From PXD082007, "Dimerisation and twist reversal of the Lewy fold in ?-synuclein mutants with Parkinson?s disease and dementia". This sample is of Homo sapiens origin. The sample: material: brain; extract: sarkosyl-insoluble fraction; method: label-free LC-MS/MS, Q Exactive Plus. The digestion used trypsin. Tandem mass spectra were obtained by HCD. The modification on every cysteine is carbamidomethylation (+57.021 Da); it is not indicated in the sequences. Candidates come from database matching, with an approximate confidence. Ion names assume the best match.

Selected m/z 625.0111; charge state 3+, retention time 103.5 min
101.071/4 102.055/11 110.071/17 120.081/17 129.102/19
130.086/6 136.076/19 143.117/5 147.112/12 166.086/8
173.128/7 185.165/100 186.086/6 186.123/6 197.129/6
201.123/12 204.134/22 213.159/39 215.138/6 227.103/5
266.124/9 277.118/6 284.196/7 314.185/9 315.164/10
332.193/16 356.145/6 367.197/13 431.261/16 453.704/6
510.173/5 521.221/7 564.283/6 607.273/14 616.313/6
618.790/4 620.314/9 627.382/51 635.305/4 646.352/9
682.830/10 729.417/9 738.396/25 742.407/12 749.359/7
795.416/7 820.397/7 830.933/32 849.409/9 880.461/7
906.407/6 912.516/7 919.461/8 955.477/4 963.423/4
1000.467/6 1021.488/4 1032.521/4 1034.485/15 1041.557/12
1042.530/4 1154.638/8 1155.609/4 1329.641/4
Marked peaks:
y1 147.112
y2 204.134
y3 332.193
y4 431.261
y6 627.382
y7 742.407
y9 912.516
y10 1041.557
y11 1154.638
y12++ 646.352
y14++ 738.396
y15++ 795.416
y16++ 830.933
y17++ 880.461
b2 213.159
b3 284.196
y1-H2O 129.102
y1-NH3 130.086
y2-H2O 186.123
y3-NH3 315.164
a2 185.165
internal AN 186.086
internal PV 197.129
immonium Q 101.071
immonium E 102.055
immonium H 110.071
Ranking: {"LVANPSHLEAVDPVVQGK": "99%"}
Monoisotopic mass: 1872.0105 Da
Mass error: +0.5 ppm
Cleavages seen: 14 of 17
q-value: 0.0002
Protein match: 2-oxoglutarate dehydrogenase-like, mitochondrial (OGDHL, Q9ULD0)
Position in protein: 357-374
Taxon: Homo sapiens
Neutral mass: 1872.011 Da
Residues the ladder does not order: P5-S6, A10-V11, P13-V14